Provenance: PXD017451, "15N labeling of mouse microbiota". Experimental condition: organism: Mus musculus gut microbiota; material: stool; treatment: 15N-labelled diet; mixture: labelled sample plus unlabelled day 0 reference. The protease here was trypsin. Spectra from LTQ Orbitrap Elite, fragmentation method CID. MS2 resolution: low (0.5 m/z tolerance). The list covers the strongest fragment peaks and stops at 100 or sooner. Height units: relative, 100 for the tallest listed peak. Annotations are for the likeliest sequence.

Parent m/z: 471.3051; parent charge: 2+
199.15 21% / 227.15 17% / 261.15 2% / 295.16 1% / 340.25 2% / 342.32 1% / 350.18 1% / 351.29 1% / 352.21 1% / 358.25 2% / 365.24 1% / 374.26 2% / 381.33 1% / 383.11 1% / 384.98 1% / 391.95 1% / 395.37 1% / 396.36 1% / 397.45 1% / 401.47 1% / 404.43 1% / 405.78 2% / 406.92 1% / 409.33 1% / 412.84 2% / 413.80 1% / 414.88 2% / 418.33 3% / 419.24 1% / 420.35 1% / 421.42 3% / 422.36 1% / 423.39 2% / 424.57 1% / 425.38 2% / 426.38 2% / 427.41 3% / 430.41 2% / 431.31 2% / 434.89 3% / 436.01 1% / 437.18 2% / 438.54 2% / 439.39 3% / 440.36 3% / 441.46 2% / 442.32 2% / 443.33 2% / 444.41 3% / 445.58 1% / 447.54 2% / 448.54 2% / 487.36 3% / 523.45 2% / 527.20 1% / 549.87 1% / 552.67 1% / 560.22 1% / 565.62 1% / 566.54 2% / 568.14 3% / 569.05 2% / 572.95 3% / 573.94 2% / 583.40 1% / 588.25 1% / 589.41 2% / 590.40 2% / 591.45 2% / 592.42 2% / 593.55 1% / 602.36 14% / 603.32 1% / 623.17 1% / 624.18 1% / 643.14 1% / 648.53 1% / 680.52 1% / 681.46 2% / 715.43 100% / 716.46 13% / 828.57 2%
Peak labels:
y3 +INK	374.26
y4 +L	487.36
y5 +D	602.36
y6 +I	715.43
y7 +I	828.57
b2 +LI	227.15
b3 +I	340.25
b4-H2O	437.18
a2	199.15
y5 iso1	603.32
y6 iso1	716.46
Possible peptides: {"LIIDLINK": 0.35, "ILLDILNK": 0.35, "LLLILDNK": 0.15}